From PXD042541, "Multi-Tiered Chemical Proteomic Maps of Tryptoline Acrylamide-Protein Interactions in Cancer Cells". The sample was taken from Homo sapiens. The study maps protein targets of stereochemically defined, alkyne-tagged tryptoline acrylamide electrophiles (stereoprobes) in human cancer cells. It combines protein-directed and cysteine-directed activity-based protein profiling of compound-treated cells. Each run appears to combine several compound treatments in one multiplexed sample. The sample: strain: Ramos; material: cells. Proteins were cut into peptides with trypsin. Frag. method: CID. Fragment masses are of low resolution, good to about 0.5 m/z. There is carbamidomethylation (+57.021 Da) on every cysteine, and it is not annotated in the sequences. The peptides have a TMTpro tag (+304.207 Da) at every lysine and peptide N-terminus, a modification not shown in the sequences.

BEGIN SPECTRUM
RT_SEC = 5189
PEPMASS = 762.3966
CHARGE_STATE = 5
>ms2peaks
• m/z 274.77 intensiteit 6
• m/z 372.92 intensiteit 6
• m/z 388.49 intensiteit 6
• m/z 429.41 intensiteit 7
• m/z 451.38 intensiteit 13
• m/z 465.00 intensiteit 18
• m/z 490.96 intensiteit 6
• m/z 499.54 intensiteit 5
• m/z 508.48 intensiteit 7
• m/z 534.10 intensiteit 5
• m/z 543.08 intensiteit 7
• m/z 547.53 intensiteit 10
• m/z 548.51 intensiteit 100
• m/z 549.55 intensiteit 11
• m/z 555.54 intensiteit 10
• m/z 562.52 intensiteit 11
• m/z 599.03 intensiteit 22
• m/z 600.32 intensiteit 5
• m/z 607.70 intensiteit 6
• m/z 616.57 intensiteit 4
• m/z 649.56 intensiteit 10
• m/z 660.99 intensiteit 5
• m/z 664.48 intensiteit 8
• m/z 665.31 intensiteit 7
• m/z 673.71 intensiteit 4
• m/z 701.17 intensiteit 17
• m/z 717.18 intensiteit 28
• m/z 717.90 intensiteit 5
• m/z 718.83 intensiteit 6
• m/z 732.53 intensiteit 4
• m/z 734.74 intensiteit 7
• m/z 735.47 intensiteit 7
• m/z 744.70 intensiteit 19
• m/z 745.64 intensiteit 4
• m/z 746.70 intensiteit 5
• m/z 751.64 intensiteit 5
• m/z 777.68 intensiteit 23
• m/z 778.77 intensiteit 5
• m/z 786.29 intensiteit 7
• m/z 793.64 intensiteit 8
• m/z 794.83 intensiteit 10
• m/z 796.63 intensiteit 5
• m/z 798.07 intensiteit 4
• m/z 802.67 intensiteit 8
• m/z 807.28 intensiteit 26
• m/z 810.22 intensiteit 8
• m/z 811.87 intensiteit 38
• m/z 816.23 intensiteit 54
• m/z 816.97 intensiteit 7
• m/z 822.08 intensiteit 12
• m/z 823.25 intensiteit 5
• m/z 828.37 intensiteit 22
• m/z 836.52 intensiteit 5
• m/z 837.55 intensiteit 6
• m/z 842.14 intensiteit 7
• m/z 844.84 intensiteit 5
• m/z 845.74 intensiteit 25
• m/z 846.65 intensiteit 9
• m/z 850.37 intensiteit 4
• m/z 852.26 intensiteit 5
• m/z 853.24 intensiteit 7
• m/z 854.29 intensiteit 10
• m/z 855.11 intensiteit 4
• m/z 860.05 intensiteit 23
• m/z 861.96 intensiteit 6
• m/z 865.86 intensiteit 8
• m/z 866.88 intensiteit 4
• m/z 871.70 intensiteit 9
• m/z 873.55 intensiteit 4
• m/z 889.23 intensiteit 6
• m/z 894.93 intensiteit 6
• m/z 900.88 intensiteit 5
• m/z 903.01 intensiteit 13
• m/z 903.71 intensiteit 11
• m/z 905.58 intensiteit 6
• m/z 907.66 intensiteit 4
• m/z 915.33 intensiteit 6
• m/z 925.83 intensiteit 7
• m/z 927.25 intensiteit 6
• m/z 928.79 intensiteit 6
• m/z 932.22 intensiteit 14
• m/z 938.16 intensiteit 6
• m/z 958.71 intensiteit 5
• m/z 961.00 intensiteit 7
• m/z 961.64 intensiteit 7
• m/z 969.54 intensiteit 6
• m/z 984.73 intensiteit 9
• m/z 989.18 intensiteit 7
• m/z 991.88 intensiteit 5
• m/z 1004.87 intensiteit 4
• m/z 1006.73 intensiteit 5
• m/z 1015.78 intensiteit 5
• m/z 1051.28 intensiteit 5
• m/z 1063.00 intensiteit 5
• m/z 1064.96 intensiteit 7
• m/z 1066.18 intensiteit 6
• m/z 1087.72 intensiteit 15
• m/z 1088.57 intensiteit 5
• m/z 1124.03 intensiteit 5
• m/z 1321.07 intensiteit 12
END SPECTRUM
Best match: LAALALASSENSSSTPEECEEMSEKPK (very high, 99%)
Molecular formula: C142[13C]21H270N34[15N]6O58S2; Calculated mass: 3806.9376 Da; Bond coverage: 13 of 26; Protein: Nucleolar protein 56 (NOP56, O00567); Protein positions: 454-480; Neutral mass: 3806.947 Da; Order not shown by the fragments: L1-A5, S9-E10, S13-C19, E24-K25
Matched peaks:
y1+: 451.38
b7++: 465.00
y2+: 548.51
y2+ 13C: 549.55
y4++: 555.54
y5++: 599.03
y6++: 664.48
b12++: 717.18
b5+: 744.70
b5+ 13C: 745.64
y8++: 793.64
y16+++: 822.08
b15-H2O++: 845.74
y17+++: 860.05
b16++ or y18+++: 903.01
b7+: 928.79
y19+++: 932.22
y21+++: 984.73
b8+: 1015.78